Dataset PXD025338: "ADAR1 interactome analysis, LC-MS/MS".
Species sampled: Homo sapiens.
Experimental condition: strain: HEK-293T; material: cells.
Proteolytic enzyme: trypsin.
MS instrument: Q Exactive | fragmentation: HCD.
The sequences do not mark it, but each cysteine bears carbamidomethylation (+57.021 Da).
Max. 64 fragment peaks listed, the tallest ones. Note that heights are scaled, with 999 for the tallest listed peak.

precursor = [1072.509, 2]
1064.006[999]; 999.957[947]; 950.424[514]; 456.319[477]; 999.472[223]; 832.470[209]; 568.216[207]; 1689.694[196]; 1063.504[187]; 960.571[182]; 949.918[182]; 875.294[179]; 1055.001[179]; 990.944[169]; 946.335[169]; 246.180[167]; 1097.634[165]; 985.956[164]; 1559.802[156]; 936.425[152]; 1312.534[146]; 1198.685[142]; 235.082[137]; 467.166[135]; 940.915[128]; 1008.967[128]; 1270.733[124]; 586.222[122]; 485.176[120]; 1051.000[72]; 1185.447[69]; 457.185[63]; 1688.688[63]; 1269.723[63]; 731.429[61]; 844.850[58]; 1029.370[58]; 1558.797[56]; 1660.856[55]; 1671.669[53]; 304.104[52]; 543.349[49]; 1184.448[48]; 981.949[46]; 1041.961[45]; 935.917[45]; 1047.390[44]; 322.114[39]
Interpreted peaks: 235.082 (b2), 246.180 (y2), 304.104 (b3-H2O), 322.114 (b3), 456.319 (y4), 457.185 (a4), 467.166 (b4-H2O), 485.176 (b4), 543.349 (y5), 568.216 (b5-H2O), 586.222 (b5), 731.429 (y7), 832.470 (y8), 844.850 (b15 2+), 875.294 (b7), 940.915 (b17-H2O 2+), 946.335 (b8), 949.918 (b17 2+), 960.571 (y9), 990.944 (b18-NH3 2+), 1029.370 (b9-H2O), 1047.390 (b9), 1063.504 (p-H2O 2+), 1064.006 (p-NH3 2+), 1097.634 (y10), 1184.448 (b10), 1185.447 (b10 13C), 1198.685 (y11), 1269.723 (y12), 1312.534 (b11), 1558.797 (y14), 1671.669 (b15-NH3), 1688.688 (b15)
Leading candidate: HN[-17.0265]SYTCEATHKTSTSPIVK
Confidence: 75%
Lower-ranked matches: anything else (prob. 25%)
Measured neutral mass: 2143.003 Da